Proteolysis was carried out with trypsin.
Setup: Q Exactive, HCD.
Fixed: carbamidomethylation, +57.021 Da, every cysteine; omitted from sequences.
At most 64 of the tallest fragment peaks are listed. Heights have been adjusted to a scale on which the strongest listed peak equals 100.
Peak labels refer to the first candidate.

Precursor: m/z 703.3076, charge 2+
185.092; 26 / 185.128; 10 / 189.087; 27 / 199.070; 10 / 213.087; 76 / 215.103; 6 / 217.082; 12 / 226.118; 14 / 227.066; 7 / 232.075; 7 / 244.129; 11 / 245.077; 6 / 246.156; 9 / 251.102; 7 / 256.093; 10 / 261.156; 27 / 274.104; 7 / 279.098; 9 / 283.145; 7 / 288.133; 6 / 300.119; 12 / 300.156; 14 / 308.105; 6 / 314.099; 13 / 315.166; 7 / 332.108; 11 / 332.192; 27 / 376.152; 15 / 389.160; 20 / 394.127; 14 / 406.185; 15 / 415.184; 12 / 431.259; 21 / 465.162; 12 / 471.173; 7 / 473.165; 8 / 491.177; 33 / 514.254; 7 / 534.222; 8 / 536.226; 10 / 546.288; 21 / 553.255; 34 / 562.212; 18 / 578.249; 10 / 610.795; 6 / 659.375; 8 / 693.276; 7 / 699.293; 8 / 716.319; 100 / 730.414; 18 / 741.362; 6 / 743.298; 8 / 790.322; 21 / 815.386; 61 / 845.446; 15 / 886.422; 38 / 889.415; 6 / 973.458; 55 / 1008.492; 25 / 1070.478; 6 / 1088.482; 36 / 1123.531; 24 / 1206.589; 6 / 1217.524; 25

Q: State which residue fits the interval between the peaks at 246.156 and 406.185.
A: gap=160.029; residue=cysteine (C) with carbamidomethylation; residue mass=160.031

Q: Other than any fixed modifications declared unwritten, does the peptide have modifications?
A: No modifications to list.

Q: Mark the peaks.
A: y2+ +AR = 246.156 | y3+ +C = 406.185 | y4+ +F = 553.255 | y5+ +Y = 716.319 | y6+ +V = 815.386 | y7+ +A = 886.422 | y8+ +S = 973.458 | y9+ +D = 1088.482 | y10+ +E = 1217.524 | b2+ +TS = 189.087 | y3-NH3+ = 389.160 | y4-NH3+ = 536.226 | y5-NH3+ = 699.293 | y9-H2O+ = 1070.478 | b3-H2O+ = 300.119 | int. SE-H2O = 199.070 | int. SE = 217.082 | int. ED-H2O = 227.066 | int. CA = 232.075 | int. ED = 245.077 | int. DSA-H2O = 256.093 | int. DSA = 274.104 | int. FC = 308.105 | int. SED-H2O = 314.099 | int. SED = 332.108 | int. YFC = 471.173

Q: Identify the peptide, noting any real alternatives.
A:
- TSEDSAVYFCAR | 99%

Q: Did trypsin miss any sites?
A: Missed cleavages: none.

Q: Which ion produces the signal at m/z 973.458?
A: m/z 973.458 is identified as y8+, representing the last 8 residues (SAVYFCAR), charge 1+.